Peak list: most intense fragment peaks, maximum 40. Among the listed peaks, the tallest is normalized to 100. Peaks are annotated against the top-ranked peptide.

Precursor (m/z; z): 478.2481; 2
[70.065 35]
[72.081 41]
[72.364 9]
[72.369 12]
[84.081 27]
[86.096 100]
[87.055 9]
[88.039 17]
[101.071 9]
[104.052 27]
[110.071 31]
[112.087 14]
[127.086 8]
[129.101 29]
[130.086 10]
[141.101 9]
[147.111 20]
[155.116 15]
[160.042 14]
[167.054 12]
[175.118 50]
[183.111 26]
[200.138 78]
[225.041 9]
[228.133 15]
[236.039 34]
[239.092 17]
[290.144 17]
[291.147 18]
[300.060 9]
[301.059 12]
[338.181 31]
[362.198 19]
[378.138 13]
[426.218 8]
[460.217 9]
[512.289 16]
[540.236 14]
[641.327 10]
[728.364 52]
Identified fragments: y1 = 175.118, y4 = 512.289, y5 = 641.327, y6 = 728.364, b2 = 228.133, a1 = 87.055, a2 = 200.138, int. THV = 338.181, imm V = 72.081, imm L/I = 86.096, imm H = 110.071, imm R-NH3 = 112.087
Peptide call: NLSETHVR, 0.98
Chemical formula: C39H66N14O14 | Calculated monoisotopic mass: 954.4883 Da | Precursor error: -6.9 ppm | Matched intensity: 49% | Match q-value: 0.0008 | From protein: ParB-like N-terminal domain-containing protein (NITMOv2_0036, A0A0K2G6C6) | Residues: 85-92 | Protein's organism: Nitrospira moscoviensis | Stretches of unproven order: N1-L2, T5-V7

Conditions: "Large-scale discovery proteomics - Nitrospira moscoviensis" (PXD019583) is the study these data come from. The analysed material came from Nitrospira moscoviensis. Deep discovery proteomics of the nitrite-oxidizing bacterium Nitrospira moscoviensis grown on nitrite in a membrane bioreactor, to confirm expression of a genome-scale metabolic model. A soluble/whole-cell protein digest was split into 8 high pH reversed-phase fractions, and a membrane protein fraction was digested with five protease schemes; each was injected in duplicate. Conditions of this sample: run type: fraction series; strain: M-1; genome: NZ_CP011801.1; material: cells; medium: NOB mineral salts medium with nitrite; setting: membrane bioreactor, steady state; extract: soluble protein fraction, high pH reversed-phase fractionated; fraction: high pH fraction 1. Digestion of the proteins employed trypsin. Source instrument: Q Exactive.